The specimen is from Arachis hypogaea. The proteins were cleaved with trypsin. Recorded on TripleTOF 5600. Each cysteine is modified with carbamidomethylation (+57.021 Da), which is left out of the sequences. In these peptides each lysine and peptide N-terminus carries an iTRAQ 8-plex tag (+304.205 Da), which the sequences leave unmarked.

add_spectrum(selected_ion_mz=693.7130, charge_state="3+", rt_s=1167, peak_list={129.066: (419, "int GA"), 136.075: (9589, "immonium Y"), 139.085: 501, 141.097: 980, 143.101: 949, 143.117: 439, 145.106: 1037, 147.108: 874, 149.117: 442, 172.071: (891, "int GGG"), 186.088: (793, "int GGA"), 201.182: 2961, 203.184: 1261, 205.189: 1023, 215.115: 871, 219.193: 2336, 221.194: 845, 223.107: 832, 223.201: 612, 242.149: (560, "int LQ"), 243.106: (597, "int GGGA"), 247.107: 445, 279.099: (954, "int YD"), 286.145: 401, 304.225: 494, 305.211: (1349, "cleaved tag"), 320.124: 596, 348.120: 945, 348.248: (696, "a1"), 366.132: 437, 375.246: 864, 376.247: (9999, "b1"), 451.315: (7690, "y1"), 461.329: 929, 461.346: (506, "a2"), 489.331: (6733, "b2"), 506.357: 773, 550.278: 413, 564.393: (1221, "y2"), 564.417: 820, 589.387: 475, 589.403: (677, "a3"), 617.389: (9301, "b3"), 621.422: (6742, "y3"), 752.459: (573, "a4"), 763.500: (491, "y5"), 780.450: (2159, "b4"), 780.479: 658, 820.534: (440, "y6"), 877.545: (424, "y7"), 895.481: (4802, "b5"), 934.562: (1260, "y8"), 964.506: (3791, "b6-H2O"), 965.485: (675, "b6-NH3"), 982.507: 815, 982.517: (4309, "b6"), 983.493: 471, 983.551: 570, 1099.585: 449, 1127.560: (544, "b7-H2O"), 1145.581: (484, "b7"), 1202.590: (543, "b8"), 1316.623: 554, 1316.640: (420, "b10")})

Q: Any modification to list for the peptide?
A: Nope.

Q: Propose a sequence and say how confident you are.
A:
* ALQYDSYGGGAAGLK (0.99)

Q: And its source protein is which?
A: Enoyl reductase (ER) domain-containing protein (Ahy_B03g067317, A0A445A6F4), residues 17 to 31; it is shared, with other genes numbering 1.

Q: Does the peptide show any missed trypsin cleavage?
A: The peptide contains none.

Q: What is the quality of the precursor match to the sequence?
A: Taking 693.7159 as the calculated m/z, the error equals -4.1 ppm.

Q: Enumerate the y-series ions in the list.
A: y1, y2, y3, y5, y6, y7 and y8.